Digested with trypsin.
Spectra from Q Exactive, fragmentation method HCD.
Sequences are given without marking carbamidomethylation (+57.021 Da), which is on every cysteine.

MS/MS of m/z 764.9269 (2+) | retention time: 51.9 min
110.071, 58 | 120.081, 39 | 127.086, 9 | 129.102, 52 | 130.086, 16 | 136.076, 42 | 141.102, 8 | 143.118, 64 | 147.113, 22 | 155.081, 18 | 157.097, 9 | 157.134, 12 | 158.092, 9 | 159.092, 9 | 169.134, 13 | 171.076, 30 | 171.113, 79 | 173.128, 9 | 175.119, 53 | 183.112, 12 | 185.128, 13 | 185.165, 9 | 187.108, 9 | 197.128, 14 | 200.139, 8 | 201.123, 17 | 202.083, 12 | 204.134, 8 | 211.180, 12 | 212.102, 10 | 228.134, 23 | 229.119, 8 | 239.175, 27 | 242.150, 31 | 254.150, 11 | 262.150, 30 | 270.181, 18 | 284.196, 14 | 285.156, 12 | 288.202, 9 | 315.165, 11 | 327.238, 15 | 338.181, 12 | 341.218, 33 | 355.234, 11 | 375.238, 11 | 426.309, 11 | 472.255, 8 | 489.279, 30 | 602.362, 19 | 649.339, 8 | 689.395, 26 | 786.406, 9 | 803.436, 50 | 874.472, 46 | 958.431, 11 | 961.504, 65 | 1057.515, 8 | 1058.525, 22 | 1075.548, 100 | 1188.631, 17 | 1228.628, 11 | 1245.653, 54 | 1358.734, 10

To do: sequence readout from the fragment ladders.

Precursor m/z 764.9269 at 2+ works out to 1527.839 Da neutral mass.

Beginning at water plus a proton (19.018), read the y ions from the C-terminus:
y1 175.119: +156.101 = R
y2 262.150: +87.031 = S
y3 375.238: +113.088 = L/I
y4 489.279: +114.041 = N
y5 602.362: +113.083 = L/I
y6 689.395: +87.033 = S
y7 803.436: +114.041 = N
y8 874.472: +71.036 = A
y9 961.504: +87.032 = S
y10 1075.548: +114.044 = N
y11 1188.631: +113.083 = L/I
y12 1245.653: +57.022 = G
y13 1358.734: +113.081 = L/I
Gap between the last y ion and the whole peptide (MH+): 170.11 = a gap that may be A + V, or G + L/I (this step gives no order)

With a proton (1.007) as the starting point, the b ladder from the N-terminus reads:
b2 171.113: +170.106 = a gap that may be A + V, or G + L/I (this step gives no order)
b3 284.196: +113.083 = L/I
b4 341.218: +57.022 = G

Together the steps give <170.106>LGLNSANSLNLSR, with each open stretch written as its mass. Mass does not tell L from I, so L stands for either.

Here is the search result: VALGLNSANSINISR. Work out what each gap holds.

170.106: VA, 170.106 by calculation
Its calculated mass is 1527.837 Da, and the precursor gives 1527.839.

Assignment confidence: very strong, 99%
Marked peaks:
- 1075.548: y_10
- 171.113: b_2
- 961.504: y_9
- 143.118: a_2
- 1245.653: y_12
- 175.119: y_1
- 803.436: y_7
- 874.472: y_8
- 341.218: b_4
- 242.150: ALG internal
- 489.279: y_4
- 262.150: y_2
- 689.395: y_6
- 228.134: LN internal
- 1058.525: y_10-NH3
- 602.362: y_5
- 201.123: SI internal
- 1188.631: y_11
- 284.196: b_3
- 185.128: AL internal
- 157.134: AL-CO internal
- 202.083: NS internal
- 183.112: SI-H2O internal
- 285.156: GLN internal
- 1228.628: y_12-NH3
- 355.234: ALGL internal
- 315.165: LNS internal
- 375.238: y_3
- 1358.734: y_13
- 158.092: y_1-NH3
- 786.406: y_7-NH3
- 173.128: SI-CO internal
- 472.255: y_4-NH3
- 200.139: LN-CO internal